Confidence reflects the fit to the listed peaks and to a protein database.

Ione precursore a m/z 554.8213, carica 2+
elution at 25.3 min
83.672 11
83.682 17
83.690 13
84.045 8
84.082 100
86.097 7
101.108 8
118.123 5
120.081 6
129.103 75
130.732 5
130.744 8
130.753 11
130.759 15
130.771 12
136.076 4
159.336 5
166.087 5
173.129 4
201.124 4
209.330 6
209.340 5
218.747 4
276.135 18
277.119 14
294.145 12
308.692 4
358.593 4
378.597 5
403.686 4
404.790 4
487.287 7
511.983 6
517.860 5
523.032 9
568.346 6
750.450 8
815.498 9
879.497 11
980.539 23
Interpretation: KTEKKTVQF (confidence 99%)
PTMs: none
Elemental formula: C50H85N13O15
Explained intensity: 47%
Cleavages seen: 6 of 8
From protein: Signal transducing adapter molecule 1 (STAM, Q92783)
Taxon: Homo sapiens
Observed mass: 1107.628 Da
Stretches of unproven order: K5-V7
Fragment ions:
83.672 11 unassigned
83.682 17 unassigned
83.690 13 unassigned
84.045 8 E-H2O immonium
84.082 100 K-NH3 immonium
86.097 7 unassigned
101.108 8 a1
118.123 5 unassigned
120.081 6 F immonium
129.103 75 unassigned
130.732 5 unassigned
130.744 8 unassigned
130.753 11 unassigned
130.759 15 unassigned
130.771 12 unassigned
136.076 4 unassigned
159.336 5 unassigned
166.087 5 y1
173.129 4 unassigned
201.124 4 unassigned
209.330 6 unassigned
209.340 5 unassigned
218.747 4 unassigned
276.135 18 y2-H2O
277.119 14 y2-NH3
294.145 12 y2
308.692 4 unassigned
358.593 4 unassigned
378.597 5 unassigned
403.686 4 unassigned
404.790 4 unassigned
487.287 7 b4
511.983 6 unassigned
517.860 5 unassigned
523.032 9 unassigned
568.346 6 unassigned
750.450 8 y6
815.498 9 b7
879.497 11 y7
980.539 23 y8

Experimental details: Biological source: Homo sapiens. Sample conditions: material: leukemic blasts; clinical group: acute myeloid leukemia; extract: MHC class I peptides. Data were acquired on peptides that had not been treated with a protease. Recorded on Q Exactive HF.